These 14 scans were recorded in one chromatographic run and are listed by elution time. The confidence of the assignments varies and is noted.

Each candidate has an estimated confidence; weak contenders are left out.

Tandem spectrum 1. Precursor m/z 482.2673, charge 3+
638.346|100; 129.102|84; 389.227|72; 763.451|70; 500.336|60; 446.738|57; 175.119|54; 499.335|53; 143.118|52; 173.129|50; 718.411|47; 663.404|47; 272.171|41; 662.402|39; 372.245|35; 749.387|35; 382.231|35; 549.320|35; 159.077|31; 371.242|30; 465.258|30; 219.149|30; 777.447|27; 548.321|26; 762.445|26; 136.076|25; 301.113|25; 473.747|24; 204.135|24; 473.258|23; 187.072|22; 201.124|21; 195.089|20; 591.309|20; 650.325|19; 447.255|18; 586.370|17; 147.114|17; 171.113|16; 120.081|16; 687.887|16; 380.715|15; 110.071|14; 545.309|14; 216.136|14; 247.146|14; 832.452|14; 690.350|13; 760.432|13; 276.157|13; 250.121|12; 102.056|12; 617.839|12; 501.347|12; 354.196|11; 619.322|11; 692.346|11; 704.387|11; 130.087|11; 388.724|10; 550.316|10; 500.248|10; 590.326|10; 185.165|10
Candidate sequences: unassigned

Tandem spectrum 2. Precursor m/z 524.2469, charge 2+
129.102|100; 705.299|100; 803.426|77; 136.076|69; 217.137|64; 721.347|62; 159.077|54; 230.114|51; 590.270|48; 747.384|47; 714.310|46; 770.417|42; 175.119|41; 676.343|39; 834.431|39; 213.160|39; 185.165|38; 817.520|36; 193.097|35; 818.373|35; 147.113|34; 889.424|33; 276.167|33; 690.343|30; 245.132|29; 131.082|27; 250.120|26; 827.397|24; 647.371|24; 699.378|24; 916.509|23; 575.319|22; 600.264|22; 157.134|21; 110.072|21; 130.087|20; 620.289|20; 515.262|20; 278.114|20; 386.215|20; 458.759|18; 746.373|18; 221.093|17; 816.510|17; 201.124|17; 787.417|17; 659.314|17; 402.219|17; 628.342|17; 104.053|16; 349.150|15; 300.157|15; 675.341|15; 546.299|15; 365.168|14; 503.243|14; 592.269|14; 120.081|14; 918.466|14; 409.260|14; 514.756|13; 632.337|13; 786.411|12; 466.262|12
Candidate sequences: not identified

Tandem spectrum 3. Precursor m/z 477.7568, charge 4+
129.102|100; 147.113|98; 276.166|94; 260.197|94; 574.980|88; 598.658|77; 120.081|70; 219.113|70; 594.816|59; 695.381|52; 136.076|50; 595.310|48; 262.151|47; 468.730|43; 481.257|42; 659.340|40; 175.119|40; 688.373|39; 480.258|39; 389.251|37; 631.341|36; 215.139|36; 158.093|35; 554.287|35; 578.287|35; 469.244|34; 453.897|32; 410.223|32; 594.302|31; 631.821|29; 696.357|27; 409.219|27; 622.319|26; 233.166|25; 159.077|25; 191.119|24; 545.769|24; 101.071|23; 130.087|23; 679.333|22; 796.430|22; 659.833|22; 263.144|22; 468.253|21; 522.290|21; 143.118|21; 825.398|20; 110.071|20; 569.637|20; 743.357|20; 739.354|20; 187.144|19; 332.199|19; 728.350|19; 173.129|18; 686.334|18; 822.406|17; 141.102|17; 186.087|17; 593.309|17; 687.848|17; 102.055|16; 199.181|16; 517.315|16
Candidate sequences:
1) NALREEKEHLGNQITR: 0.98
Error: +0.4 ppm | Protein: RmuC-domain protein (Celly_0157, F0RGG7)
Peak annotations:
129.102|100 = ?; 147.113|98 = ?; 276.166|94 = y2; 260.197|94 = ?; 574.980|88 = y14^3+; 598.658|77 = y15^3+; 120.081|70 = ?; 219.113|70 = ?; 594.816|59 = ?; 695.381|52 = ?; 136.076|50 = ?; 595.310|48 = ?; 262.151|47 = ?; 468.730|43 = ?; 481.257|42 = ?; 659.340|40 = ?; 175.119|40 = y1; 688.373|39 = y6; 480.258|39 = ?; 389.251|37 = y3; 631.341|36 = ?; 215.139|36 = ?; 158.093|35 = a2; 554.287|35 = b9^2+; 578.287|35 = ?; 469.244|34 = ?; 453.897|32 = ?; 410.223|32 = ?; 594.302|31 = ?; 631.821|29 = ?; 696.357|27 = b12^2+; 409.219|27 = ?; 622.319|26 = ?; 233.166|25 = ?; 159.077|25 = ?; 191.119|24 = ?; 545.769|24 = b9-NH3^2+; 101.071|23 = immonium Q; 130.087|23 = ?; 679.333|22 = ?; 796.430|22 = ?; 659.833|22 = ?; 263.144|22 = ?; 468.253|21 = ?; 522.290|21 = ?; 143.118|21 = ?; 825.398|20 = ?; 110.071|20 = immonium H; 569.637|20 = ?; 743.357|20 = ?; 739.354|20 = ?; 187.144|19 = ?; 332.199|19 = ?; 728.350|19 = ?; 173.129|18 = ?; 686.334|18 = ?; 822.406|17 = ?; 141.102|17 = ?; 186.087|17 = b2; 593.309|17 = ?; 687.848|17 = b12-NH3^2+; 102.055|16 = immonium E; 199.181|16 = ?; 517.315|16 = y4

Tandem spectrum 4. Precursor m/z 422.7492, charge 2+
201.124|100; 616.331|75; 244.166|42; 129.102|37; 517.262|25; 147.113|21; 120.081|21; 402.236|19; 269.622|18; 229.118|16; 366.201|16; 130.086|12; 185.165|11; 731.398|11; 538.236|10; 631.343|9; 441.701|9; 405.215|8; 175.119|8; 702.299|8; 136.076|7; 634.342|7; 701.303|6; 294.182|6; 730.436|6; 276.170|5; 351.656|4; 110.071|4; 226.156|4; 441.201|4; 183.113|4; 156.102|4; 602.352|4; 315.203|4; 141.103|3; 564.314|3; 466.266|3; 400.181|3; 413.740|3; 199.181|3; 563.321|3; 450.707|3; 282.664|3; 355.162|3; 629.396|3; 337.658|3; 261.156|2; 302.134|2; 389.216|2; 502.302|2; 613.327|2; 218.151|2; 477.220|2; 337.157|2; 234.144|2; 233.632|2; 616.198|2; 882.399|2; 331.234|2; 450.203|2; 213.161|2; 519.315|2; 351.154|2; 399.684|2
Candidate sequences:
1) NTNALLAK: 0.65
Peak annotations:
201.124|100 = y2-NH3; 616.331|75 = ?; 244.166|42 = ?; 129.102|37 = y1-H2O; 517.262|25 = ?; 147.113|21 = y1; 120.081|21 = ?; 402.236|19 = ?; 269.622|18 = ?; 229.118|16 = ?; 366.201|16 = ?; 130.086|12 = y1-NH3; 185.165|11 = ?; 731.398|11 = ?; 538.236|10 = ?; 631.343|9 = ?; 441.701|9 = ?; 405.215|8 = ?; 175.119|8 = ?; 702.299|8 = ?; 136.076|7 = ?; 634.342|7 = ?; 701.303|6 = ?; 294.182|6 = ?; 730.436|6 = y7; 276.170|5 = ?; 351.656|4 = ?; 110.071|4 = ?; 226.156|4 = ?; 441.201|4 = ?; 183.113|4 = ?; 156.102|4 = ?; 602.352|4 = ?; 315.203|4 = y6^2+; 141.103|3 = ?; 564.314|3 = ?; 466.266|3 = ?; 400.181|3 = ?; 413.740|3 = precursor-H2O^2+; 199.181|3 = ?; 563.321|3 = ?; 450.707|3 = ?; 282.664|3 = ?; 355.162|3 = ?; 629.396|3 = y6; 337.658|3 = ?; 261.156|2 = ?; 302.134|2 = ?; 389.216|2 = ?; 502.302|2 = ?; 613.327|2 = ?; 218.151|2 = y2; 477.220|2 = ?; 337.157|2 = ?; 234.144|2 = ?; 233.632|2 = ?; 616.198|2 = ?; 882.399|2 = ?; 331.234|2 = y3; 450.203|2 = ?; 213.161|2 = ?; 519.315|2 = ?; 351.154|2 = ?; 399.684|2 = ?
Likely also present: HREDYPTAFK/3 at m/z 421.88, with y2 294.18, y4 466.27, b4 538.24, y5 563.32, b5 701.30

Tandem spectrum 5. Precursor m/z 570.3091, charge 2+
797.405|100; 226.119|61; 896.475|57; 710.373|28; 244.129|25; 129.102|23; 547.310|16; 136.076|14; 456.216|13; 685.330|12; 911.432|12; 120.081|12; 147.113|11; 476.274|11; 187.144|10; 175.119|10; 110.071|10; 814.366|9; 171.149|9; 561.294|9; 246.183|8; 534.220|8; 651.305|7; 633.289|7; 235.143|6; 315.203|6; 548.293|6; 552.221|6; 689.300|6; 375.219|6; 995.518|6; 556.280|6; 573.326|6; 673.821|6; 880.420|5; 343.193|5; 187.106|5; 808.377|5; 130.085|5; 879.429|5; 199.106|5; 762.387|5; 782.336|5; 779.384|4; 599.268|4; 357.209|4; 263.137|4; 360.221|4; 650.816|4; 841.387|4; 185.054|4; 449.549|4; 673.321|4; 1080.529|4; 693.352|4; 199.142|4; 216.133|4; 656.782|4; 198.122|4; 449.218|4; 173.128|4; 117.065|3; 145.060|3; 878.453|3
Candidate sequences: none found
Several fragments fit a peptide of similar m/z: GSVVSYATEVK/2 at m/z 570.30, with b2 145.06, y1 147.11, b3 244.13, y2 246.18, y4 476.27, y5 547.31, y6 710.37, y7 797.41, y8 896.48

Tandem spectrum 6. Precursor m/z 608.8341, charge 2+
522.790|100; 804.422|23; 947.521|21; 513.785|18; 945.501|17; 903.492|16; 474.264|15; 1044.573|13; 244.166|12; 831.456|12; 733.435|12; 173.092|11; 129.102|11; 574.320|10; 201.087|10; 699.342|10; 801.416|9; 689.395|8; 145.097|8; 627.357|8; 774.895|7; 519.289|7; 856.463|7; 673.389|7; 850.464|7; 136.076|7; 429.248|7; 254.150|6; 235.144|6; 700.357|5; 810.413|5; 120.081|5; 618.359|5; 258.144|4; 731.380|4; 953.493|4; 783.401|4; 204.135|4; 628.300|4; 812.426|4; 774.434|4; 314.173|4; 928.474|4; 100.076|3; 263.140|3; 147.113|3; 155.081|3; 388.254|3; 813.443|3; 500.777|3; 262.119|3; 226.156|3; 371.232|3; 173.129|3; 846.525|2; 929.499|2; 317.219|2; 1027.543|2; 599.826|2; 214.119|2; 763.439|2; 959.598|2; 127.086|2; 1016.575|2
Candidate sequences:
1) ATPPSFSLATPK: 0.95
Error: +3.0 ppm | Protein: Processing peptidase (Celly_1022, F0RE89)
Peak annotations:
522.790|100 = y10^2+; 804.422|23 = ?; 947.521|21 = y9; 513.785|18 = y10-H2O^2+; 945.501|17 = ?; 903.492|16 = ?; 474.264|15 = y9^2+; 1044.573|13 = y10; 244.166|12 = y2; 831.456|12 = ?; 733.435|12 = ?; 173.092|11 = b2; 129.102|11 = y1-H2O; 574.320|10 = ?; 201.087|10 = ?; 699.342|10 = ?; 801.416|9 = b8; 689.395|8 = ?; 145.097|8 = a2; 627.357|8 = ?; 774.895|7 = ?; 519.289|7 = ?; 856.463|7 = ?; 673.389|7 = ?; 850.464|7 = y8; 136.076|7 = ?; 429.248|7 = ?; 254.150|6 = ?; 235.144|6 = ?; 700.357|5 = ?; 810.413|5 = ?; 120.081|5 = immonium F; 618.359|5 = ?; 258.144|4 = ?; 731.380|4 = ?; 953.493|4 = ?; 783.401|4 = b8-H2O; 204.135|4 = ?; 628.300|4 = ?; 812.426|4 = ?; 774.434|4 = ?; 314.173|4 = ?; 928.474|4 = ?; 100.076|3 = ?; 263.140|3 = ?; 147.113|3 = y1; 155.081|3 = b2-H2O; 388.254|3 = ?; 813.443|3 = ?; 500.777|3 = ?; 262.119|3 = ?; 226.156|3 = y2-H2O; 371.232|3 = ?; 173.129|3 = ?; 846.525|2 = ?; 929.499|2 = ?; 317.219|2 = ?; 1027.543|2 = y10-NH3; 599.826|2 = precursor-H2O^2+; 214.119|2 = ?; 763.439|2 = y7; 959.598|2 = ?; 127.086|2 = ?; 1016.575|2 = ?

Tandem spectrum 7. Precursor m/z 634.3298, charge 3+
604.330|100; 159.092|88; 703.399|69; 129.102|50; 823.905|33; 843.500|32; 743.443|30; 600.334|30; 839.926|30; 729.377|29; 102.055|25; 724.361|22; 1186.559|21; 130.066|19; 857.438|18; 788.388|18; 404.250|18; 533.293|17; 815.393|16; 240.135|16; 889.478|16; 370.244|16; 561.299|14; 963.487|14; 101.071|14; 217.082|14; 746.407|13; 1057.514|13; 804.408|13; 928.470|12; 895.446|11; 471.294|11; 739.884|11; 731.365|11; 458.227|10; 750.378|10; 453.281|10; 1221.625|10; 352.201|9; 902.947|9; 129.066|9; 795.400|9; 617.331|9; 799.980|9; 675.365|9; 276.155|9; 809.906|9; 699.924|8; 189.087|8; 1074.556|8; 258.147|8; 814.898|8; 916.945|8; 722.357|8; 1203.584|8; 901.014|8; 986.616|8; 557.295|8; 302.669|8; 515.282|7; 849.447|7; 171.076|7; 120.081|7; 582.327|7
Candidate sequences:
1) IVDHVADVNLTYSDIAR: 0.85
Error: -0.8 ppm | Protein: UDP-N-acetylglucosamine 2-epimerase (Celly_2636, F0R9V8)
Peak annotations:
604.330|100 = ?; 159.092|88 = ?; 703.399|69 = ?; 129.102|50 = ?; 823.905|33 = ?; 843.500|32 = ?; 743.443|30 = ?; 600.334|30 = ?; 839.926|30 = ?; 729.377|29 = ?; 102.055|25 = ?; 724.361|22 = y6; 1186.559|21 = ?; 130.066|19 = ?; 857.438|18 = ?; 788.388|18 = ?; 404.250|18 = ?; 533.293|17 = ?; 815.393|16 = ?; 240.135|16 = ?; 889.478|16 = ?; 370.244|16 = ?; 561.299|14 = y5; 963.487|14 = b9; 101.071|14 = ?; 217.082|14 = ?; 746.407|13 = ?; 1057.514|13 = ?; 804.408|13 = ?; 928.470|12 = ?; 895.446|11 = ?; 471.294|11 = ?; 739.884|11 = ?; 731.365|11 = ?; 458.227|10 = ?; 750.378|10 = b7; 453.281|10 = ?; 1221.625|10 = ?; 352.201|9 = ?; 902.947|9 = ?; 129.066|9 = ?; 795.400|9 = ?; 617.331|9 = ?; 799.980|9 = ?; 675.365|9 = ?; 276.155|9 = ?; 809.906|9 = ?; 699.924|8 = ?; 189.087|8 = ?; 1074.556|8 = ?; 258.147|8 = ?; 814.898|8 = ?; 916.945|8 = ?; 722.357|8 = ?; 1203.584|8 = ?; 901.014|8 = ?; 986.616|8 = ?; 557.295|8 = ?; 302.669|8 = ?; 515.282|7 = ?; 849.447|7 = b8; 171.076|7 = ?; 120.081|7 = ?; 582.327|7 = ?

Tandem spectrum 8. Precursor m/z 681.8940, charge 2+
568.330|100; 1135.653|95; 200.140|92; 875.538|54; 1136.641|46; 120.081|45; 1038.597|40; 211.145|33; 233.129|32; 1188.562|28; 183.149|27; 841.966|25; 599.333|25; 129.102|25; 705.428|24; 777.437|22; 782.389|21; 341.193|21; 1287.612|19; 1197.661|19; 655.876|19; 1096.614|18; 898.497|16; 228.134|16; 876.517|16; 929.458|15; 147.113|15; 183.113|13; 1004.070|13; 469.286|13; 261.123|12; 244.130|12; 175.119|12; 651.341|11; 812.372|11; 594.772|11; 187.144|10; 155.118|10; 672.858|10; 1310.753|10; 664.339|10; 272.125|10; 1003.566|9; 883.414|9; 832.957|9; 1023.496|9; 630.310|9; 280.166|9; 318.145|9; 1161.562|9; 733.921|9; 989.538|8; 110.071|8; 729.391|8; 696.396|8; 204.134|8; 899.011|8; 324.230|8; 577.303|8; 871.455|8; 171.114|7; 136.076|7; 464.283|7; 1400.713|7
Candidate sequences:
1) NLPYGLQLGFIK: 0.95
Error: +2.0 ppm | Protein: Outer membrane protein beta-barrel domain-containing protein (Celly_1830, F0RC19)
Peak annotations:
568.330|100 = y10^2+; 1135.653|95 = y10; 200.140|92 = a2; 875.538|54 = y8; 1136.641|46 = ?; 120.081|45 = immonium F; 1038.597|40 = y9; 211.145|33 = ?; 233.129|32 = ?; 1188.562|28 = ?; 183.149|27 = ?; 841.966|25 = ?; 599.333|25 = ?; 129.102|25 = y1-H2O; 705.428|24 = y6; 777.437|22 = ?; 782.389|21 = ?; 341.193|21 = ?; 1287.612|19 = ?; 1197.661|19 = ?; 655.876|19 = ?; 1096.614|18 = ?; 898.497|16 = ?; 228.134|16 = b2; 876.517|16 = ?; 929.458|15 = ?; 147.113|15 = y1; 183.113|13 = ?; 1004.070|13 = ?; 469.286|13 = ?; 261.123|12 = ?; 244.130|12 = ?; 175.119|12 = ?; 651.341|11 = ?; 812.372|11 = ?; 594.772|11 = ?; 187.144|10 = ?; 155.118|10 = ?; 672.858|10 = ?; 1310.753|10 = ?; 664.339|10 = ?; 272.125|10 = ?; 1003.566|9 = ?; 883.414|9 = ?; 832.957|9 = ?; 1023.496|9 = ?; 630.310|9 = ?; 280.166|9 = ?; 318.145|9 = internal PYG; 1161.562|9 = ?; 733.921|9 = ?; 989.538|8 = ?; 110.071|8 = ?; 729.391|8 = ?; 696.396|8 = ?; 204.134|8 = ?; 899.011|8 = ?; 324.230|8 = ?; 577.303|8 = ?; 871.455|8 = ?; 171.114|7 = ?; 136.076|7 = immonium Y; 464.283|7 = y4; 1400.713|7 = ?
Likely also present: LGIHTEMFSDGVLPLIESGVITGEDKVVKHGK/5 at m/z 681.97, with b2 171.11, y2 204.13, y3 341.19, y4 469.29, b6 651.34, b7 782.39, b8 929.46, y10 1096.61, y11 1197.66

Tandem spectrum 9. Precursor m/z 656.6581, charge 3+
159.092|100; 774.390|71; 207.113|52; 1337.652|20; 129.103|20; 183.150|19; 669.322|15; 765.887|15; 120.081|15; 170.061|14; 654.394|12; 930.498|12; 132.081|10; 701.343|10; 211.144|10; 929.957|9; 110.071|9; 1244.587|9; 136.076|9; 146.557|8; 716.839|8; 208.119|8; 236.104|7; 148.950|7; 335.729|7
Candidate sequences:
1) SFWPIYDEFEKELHK: 0.90
Error: +3.0 ppm | Protein: Sensor of ECF-type sigma factor (Celly_2557, F0RIN0)
Peak annotations:
159.092|100 = immonium W; 774.390|71 = y12^2+; 207.113|52 = a2; 1337.652|20 = y10; 129.103|20 = y1-H2O; 183.150|19 = internal PI-CO; 669.322|15 = y10^2+; 765.887|15 = y12-NH3^2+; 120.081|15 = immonium F; 170.061|14 = ?; 654.394|12 = y5; 930.498|12 = y7; 132.081|10 = ?; 701.343|10 = ?; 211.144|10 = internal PI; 929.957|9 = ?; 110.071|9 = immonium H; 1244.587|9 = ?; 136.076|9 = immonium Y; 146.557|8 = ?; 716.839|8 = ?; 208.119|8 = ?; 236.104|7 = ?; 148.950|7 = ?; 335.729|7 = ?

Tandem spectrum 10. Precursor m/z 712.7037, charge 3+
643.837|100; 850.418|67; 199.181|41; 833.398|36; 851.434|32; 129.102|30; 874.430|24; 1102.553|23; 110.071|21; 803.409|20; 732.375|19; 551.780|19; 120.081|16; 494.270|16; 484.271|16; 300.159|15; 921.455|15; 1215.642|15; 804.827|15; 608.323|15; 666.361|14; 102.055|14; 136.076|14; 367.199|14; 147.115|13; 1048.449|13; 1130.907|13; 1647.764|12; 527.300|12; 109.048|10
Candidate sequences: no reliable match

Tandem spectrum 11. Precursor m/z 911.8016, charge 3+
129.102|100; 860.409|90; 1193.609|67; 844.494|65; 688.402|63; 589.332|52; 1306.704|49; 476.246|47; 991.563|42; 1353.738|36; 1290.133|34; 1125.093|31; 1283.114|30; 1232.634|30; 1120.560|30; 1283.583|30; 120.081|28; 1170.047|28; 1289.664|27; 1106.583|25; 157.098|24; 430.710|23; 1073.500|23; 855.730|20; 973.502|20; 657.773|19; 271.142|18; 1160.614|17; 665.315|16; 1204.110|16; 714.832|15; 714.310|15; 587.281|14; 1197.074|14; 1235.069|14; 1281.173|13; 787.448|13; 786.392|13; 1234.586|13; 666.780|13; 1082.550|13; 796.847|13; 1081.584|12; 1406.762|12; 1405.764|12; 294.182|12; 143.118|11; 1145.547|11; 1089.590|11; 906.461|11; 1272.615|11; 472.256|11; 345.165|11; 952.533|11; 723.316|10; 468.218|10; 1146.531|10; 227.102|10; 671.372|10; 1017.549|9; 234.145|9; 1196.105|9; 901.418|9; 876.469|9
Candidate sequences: no peptide assigned

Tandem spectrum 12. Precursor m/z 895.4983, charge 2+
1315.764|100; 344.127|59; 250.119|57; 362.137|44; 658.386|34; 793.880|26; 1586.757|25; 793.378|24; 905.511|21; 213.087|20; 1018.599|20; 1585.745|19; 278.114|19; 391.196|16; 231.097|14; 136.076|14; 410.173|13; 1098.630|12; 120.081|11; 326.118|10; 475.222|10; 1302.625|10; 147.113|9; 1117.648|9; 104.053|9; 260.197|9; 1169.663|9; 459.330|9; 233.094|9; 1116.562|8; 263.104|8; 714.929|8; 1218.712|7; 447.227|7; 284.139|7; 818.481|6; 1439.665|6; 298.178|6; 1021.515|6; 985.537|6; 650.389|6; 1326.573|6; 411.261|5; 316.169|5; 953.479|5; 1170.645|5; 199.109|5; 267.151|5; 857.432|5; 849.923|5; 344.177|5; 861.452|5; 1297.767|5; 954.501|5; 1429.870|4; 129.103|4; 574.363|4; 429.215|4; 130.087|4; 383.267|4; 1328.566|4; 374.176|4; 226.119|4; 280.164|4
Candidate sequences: not identified
Several fragments fit a peptide of similar m/z: NYLDFFVSLPWGEYSTDKFDLK/3 at m/z 895.44, with y1 147.11, y2 260.20, b2 278.11, b3 391.20, y5 650.39, y9 1116.56, y11 1302.63, y13 1585.75

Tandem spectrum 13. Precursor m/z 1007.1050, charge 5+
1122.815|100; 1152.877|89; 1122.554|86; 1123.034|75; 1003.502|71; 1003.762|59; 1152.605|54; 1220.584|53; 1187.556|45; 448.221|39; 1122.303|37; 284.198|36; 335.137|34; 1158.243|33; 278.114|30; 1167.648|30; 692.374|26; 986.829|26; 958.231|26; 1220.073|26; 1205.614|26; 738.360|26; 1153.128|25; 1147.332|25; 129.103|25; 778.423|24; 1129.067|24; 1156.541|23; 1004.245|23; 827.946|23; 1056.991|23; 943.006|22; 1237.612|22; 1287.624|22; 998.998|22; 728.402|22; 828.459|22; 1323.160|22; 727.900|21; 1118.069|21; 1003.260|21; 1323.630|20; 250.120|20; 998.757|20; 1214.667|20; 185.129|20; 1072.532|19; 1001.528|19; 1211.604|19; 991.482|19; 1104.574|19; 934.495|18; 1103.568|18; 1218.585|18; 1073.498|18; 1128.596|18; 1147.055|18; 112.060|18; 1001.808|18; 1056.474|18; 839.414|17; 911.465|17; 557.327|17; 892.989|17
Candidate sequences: no peptide assigned

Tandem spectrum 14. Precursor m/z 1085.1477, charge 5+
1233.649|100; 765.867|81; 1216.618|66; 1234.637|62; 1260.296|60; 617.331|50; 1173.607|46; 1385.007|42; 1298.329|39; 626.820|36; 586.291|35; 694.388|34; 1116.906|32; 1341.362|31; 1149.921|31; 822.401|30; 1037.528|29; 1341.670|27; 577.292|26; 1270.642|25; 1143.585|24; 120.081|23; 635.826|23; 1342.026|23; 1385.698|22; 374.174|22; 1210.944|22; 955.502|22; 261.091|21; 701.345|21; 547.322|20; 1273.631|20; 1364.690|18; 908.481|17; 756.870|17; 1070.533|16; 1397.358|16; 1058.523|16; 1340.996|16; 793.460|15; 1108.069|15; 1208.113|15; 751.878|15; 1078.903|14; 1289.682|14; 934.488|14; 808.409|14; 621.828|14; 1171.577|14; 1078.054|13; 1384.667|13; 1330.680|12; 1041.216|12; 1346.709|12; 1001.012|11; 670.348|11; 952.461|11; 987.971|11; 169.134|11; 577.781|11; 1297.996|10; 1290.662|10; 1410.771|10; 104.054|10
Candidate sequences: none found

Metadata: Species in the dataset: Cellulophaga lytica and Pseudosulfitobacter pseudonitzschiae. Conditions of this sample: material: cells from agar colonies; medium: RMAR agar (1.2% agar). Protein cleavage by trypsin. These are HCD spectra acquired on Orbitrap Exploris 480.